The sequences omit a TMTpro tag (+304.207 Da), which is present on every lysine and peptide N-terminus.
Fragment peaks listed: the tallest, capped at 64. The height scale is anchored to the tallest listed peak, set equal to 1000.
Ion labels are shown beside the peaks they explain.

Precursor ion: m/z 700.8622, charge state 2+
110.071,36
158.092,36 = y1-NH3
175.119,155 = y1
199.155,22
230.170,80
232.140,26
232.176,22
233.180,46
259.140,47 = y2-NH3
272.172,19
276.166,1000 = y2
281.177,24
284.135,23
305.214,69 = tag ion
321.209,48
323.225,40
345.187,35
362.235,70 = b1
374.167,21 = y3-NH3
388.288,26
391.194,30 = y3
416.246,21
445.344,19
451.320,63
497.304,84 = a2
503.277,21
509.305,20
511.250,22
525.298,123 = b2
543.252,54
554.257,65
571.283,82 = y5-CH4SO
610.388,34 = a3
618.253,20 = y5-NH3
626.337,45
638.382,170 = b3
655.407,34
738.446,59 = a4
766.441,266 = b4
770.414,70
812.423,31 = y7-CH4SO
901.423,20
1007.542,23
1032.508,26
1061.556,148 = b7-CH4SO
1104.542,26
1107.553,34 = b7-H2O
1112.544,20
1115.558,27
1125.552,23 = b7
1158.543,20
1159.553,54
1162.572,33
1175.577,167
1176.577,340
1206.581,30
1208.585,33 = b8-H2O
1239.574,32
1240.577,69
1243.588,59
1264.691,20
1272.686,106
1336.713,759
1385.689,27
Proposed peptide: GYLQPM[Oxidation]DTR [0.99]
Formula: C54[13C]7H98N14[15N]2O19S; Mass error: +0.6 ppm; Protein: Trafficking protein particle complex subunit 13 (Trappc13, Q3TIR1); Protein positions: 241-249; Neutral mass: 1399.710 Da

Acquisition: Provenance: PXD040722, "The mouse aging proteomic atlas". The sample is from Mus musculus. Protein digestion was performed with trypsin. Instrument = Orbitrap Fusion Lumos.